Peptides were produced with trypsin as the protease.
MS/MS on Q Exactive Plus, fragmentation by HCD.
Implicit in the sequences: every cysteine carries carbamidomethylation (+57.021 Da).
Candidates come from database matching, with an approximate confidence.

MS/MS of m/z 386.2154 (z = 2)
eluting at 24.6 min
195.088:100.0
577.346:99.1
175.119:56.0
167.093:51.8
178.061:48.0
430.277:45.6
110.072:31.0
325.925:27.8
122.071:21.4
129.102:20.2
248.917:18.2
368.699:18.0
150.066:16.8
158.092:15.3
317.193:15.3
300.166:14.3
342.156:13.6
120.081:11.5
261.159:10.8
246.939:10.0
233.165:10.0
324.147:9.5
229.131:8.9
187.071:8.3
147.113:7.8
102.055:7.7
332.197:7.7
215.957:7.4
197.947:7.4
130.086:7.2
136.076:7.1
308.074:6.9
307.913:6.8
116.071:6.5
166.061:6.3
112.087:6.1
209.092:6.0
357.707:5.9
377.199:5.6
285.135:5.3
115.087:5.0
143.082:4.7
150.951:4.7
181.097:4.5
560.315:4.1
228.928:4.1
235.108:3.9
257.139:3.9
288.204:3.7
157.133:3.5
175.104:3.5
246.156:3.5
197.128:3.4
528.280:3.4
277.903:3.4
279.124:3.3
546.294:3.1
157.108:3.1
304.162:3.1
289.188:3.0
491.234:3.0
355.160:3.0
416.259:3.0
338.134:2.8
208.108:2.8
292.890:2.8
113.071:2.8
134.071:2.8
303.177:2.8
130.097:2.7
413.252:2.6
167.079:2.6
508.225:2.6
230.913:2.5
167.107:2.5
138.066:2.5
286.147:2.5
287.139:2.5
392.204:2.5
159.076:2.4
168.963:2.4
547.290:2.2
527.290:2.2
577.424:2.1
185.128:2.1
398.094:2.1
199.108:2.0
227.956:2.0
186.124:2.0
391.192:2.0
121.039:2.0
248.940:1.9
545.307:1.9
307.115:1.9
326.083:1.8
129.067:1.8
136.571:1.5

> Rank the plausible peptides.
GHFIAAR [almost certain, 99%]

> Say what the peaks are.
imm H 110.07, imm R-NH3 112.09, int. AA-CO 115.09, imm F 120.08, int. AA 143.08, y1-H2O 157.11, int. IA-CO 157.13, y1-NH3 158.09, a2 167.09, y1 175.12, int. IA 185.13, b2 195.09, y2-NH3 229.13, int. FI-CO 233.17, y2 246.16, int. HF-CO 257.14, int. FI 261.16, int. HF 285.14, y3-NH3 300.17, y3 317.19, b3-H2O 324.15, int. FIA 332.20, b3 342.16, y6^2 357.71, y4-NH3 413.25, y4 430.28, y5-NH3 560.32, y5 577.35

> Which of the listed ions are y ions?
y1, y2, y3, y4, y5 and y6.